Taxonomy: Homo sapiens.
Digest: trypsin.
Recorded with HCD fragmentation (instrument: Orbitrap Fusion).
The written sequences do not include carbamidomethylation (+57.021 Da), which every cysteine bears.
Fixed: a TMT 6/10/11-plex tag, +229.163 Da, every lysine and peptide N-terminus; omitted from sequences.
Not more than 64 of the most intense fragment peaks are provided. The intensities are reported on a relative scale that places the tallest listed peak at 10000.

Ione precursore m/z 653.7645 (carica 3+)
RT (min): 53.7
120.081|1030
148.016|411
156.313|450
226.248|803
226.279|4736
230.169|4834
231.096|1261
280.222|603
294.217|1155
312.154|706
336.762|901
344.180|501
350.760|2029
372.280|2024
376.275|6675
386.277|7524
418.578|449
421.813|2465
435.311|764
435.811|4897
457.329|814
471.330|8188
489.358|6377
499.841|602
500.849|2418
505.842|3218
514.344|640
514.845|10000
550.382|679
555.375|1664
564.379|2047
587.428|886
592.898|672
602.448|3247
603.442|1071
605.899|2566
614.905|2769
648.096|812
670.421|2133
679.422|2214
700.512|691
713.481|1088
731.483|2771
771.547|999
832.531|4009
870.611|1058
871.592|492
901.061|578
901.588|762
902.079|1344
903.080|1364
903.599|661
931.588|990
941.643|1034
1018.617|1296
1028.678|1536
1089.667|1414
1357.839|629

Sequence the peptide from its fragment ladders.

The precursor sits at m/z 653.7645 with charge 3+, so the neutral mass is 1958.272 Da.

Series: y; read from: C-terminus; start: water plus a proton (19.018):
y1 376.275: +357.257 = K(+229.16)
y2 489.358: +113.083 = L/I
y4 731.483: +242.125 = a gap that may be E + L/I (this step gives no order)
y5 832.531: +101.048 = T
y(n) 1089.667: +257.136 = a gap that may be A + W, or R + T (this step gives no order)
How far from the last y ion to MH+? 869.61 = a gap, not read here

The b ions, taken from the N-terminus, build up from a proton (1.007):
b1 587.428: +586.421 = K(+229.16) with the terminal +229.16
b2 700.512: +113.084 = L/I
b3 771.547: +71.035 = A
b4 870.611: +99.064 = V
b5 941.643: +71.032 = A
b6 1028.678: +87.035 = S
b(n) 1357.839: +329.161 = a gap, not read here
From the last b ion to the whole peptide (MH+, less water): 583.43 = a gap, not read here

Between the cleavages of b 1028.678 and y 832.531, by the precursor mass: 99.08 = V
Between the cleavages of b 1357.839 and y 731.483, by the precursor mass: 129.04 = E
Between the cleavages of b 1357.839 and y 489.358, by the precursor mass: 113.09 = L/I

Assigned peptide KLAVASVTEILK, theoretical mass 1958.275 Da. The masses do not tell L from I, so that choice is not read from the ladders.

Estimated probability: 0.99
Fragment annotation: 376.275 = y1; 489.358 = y2; 731.483 = y4; 832.531 = y5; 1089.667 = y8; 587.428 = b1; 294.217 = b1++; 700.512 = b2; 350.760 = b2++; 771.547 = b3; 386.277 = b3++; 870.611 = b4; 435.811 = b4++; 941.643 = b5; 471.330 = b5++; 1028.678 = b6; 514.845 = b6++; 564.379 = b7++; 614.905 = b8++; 1357.839 = b9; 679.422 = b9++; 505.842 = b6-H2O++; 555.375 = b7-H2O++; 605.899 = b8-H2O++; 670.421 = b9-H2O++; 231.096 = internal TE; 344.180 = internal TEI; 230.169 = cleaved tag